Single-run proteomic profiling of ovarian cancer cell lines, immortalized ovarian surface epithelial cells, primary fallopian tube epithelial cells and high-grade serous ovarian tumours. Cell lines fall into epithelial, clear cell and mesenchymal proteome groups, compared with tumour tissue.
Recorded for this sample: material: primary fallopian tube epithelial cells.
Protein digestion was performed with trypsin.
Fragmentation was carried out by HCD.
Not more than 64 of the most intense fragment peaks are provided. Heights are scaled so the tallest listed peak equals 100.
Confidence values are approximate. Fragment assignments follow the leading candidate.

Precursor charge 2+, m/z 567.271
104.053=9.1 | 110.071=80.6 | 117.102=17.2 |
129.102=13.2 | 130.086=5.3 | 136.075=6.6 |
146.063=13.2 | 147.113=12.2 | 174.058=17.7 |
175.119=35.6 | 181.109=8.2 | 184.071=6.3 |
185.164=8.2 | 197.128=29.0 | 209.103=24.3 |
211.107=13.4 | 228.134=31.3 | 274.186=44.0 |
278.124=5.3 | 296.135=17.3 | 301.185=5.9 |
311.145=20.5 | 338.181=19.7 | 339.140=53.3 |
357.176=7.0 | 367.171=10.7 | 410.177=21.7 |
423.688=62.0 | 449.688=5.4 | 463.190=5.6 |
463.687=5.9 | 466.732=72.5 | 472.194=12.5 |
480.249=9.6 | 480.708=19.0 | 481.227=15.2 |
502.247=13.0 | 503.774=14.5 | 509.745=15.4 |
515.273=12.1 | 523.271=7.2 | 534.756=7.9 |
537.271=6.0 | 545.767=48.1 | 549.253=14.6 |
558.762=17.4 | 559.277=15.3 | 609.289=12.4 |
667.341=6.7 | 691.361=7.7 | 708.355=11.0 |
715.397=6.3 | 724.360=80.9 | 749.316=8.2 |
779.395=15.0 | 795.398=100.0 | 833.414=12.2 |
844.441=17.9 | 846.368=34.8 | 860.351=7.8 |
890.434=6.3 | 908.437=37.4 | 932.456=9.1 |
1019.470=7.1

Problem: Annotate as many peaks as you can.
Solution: {"y1 +R": 175.119, "y2 +V": 274.186, "y5 +TYE": 667.341, "y6 +G": 724.360, "y7 +A": 795.398, "y8 +H": 932.456, "y8(2+)": 466.732, "y9(2+) +A": 502.247, "b3 +[+43.0058]-SAH": 339.140, "b4 +A": 410.177, "b8": 860.351, "b2-H2O": 184.071, "a3": 311.145, "int(AH-CO)": 181.109, "int(AH)": 209.103, "int(HAGT)": 367.171, "immonium H": 110.071, "immonium Y": 136.075}

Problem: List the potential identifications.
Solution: [+43.0058]-SAHAGTYEVR (confidence 0.99)

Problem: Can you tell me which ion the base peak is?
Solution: What appears at m/z 795.398 is y7, namely the last 7 residues (AGTYEVR), charge 1+.